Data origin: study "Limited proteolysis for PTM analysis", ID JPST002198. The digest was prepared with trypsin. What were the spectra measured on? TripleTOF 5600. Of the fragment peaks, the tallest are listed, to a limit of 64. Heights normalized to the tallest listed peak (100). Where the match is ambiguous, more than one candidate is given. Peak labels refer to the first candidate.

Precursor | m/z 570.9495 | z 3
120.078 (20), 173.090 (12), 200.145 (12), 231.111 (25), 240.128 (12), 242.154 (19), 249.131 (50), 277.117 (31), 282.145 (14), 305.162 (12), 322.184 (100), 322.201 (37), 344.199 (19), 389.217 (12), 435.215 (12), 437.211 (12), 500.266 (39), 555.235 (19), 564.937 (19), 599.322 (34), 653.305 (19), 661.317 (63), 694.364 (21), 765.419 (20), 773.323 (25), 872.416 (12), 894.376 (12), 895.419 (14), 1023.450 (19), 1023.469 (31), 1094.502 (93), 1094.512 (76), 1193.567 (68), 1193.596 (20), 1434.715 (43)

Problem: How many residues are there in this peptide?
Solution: Its length is 14 residues.

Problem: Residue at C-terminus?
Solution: Arginine, R.

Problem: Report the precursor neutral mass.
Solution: 1709.827 Da, found by subtracting 1.00728 from the m/z and multiplying the difference by 3.

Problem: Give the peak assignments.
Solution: 322.184: y2 +FR; 437.211: y3 +D; 694.364: y5 +EK; 1023.469: y8 +EEA; 1094.512: y9 +A; 1193.567: y10 +V; 661.317: y11(2+) +Q; 1434.715: y12 +I; 277.117: b2 +EF; 305.162: y2-NH3; 599.322: b5-H2O; 564.937: parent-H2O(3+); 389.217: int(FIQ); 120.078: imm. F

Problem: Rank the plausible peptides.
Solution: EFIQVAEEAEKDFR
Confidence in the match: 99%

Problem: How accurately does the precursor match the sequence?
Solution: Calculated m/z: 570.9493; error: +0.4 ppm.

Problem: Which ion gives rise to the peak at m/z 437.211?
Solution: The ion y3 gives the peak at m/z 437.211; it corresponds to the last 3 residues (DFR), charge 1+.

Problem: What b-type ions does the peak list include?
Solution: b2.

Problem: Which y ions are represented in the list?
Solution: y2, y3, y5, y8, y9, y10, y11 and y12.